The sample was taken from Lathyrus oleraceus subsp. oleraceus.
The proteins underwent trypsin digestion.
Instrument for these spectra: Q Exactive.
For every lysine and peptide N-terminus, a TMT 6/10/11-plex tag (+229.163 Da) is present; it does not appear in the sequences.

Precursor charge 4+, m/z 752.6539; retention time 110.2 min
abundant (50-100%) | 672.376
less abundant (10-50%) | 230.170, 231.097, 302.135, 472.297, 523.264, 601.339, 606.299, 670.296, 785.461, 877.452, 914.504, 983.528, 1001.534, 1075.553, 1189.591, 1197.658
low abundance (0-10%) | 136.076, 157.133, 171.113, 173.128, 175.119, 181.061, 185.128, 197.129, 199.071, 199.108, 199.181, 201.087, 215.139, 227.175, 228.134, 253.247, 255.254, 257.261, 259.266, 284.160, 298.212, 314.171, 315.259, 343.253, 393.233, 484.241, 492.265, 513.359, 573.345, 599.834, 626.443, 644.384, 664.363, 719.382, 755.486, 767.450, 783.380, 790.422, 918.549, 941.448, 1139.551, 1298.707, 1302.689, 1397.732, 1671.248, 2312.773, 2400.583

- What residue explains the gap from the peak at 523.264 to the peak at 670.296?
  A gap of 147.032 fits methionine (M) with oxidation, residue mass 147.035.

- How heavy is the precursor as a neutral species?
  The neutral mass is 3006.586 Da, from (m/z − 1.00728) × 4.

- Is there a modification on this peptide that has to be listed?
  Yes. On the peptide: oxidation on M21.

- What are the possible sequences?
  LEEAIESLTEAIILNPTSAIM(ox)YANR
Assignment confidence: 99%
Alternative assignments: none found

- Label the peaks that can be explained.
  y1 at 175.119, y4 at 523.264, y5 at 670.296, y6 at 783.380, y8 at 941.448, y10 at 1139.551, b1 at 343.253, b2 at 472.297, b3 at 601.339, b4 at 672.376, b5 at 785.461, b6 at 914.504, b7 at 1001.534, y5-CH4SO at 606.299, y6-CH4SO at 719.382, y7-CH4SO at 790.422, y8-CH4SO at 877.452, y10-CH4SO at 1075.553, y11-CH4SO at 1189.591, b5-H2O at 767.450, b7-H2O at 983.528, b9-H2O at 1197.658, b11-H2O at 1397.732, a1 at 315.259, a3 at 573.345, a4 at 644.384, int AI-CO at 157.133, int PT-CO at 171.113, int AI at 185.128, int LT-H2O at 197.129, int PT at 199.108, int II-CO at 199.181, int EA at 201.087, int LT at 215.139, int II at 227.175, int LN at 228.134, int TE at 231.097, int AII at 298.212, int TEA at 302.135, int EAI at 314.171, Imm-Y at 136.076, cleaved tag at 230.170